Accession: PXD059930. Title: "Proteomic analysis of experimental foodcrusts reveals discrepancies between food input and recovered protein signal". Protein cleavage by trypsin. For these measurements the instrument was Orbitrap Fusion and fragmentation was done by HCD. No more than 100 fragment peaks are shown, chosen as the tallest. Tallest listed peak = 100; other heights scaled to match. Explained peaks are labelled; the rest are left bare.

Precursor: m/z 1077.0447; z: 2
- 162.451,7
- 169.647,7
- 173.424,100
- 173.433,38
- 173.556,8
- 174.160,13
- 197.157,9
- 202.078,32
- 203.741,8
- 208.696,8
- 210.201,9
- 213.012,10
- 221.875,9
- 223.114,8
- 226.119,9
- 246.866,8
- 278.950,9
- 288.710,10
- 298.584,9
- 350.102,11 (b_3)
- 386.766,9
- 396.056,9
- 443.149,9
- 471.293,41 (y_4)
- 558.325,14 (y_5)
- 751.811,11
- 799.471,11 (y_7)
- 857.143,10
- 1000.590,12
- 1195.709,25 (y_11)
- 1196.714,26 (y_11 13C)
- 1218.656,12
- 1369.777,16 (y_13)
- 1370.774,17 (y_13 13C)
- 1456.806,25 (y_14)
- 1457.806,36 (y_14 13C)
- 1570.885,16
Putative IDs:
- M[+15.9949]SDSFLSSSPVSLIQSPQVK 90%
Mods: oxidation on M1
Precursor error: +1.2 ppm
Matched intensity: 36%
Cleavages seen: 7 of 19
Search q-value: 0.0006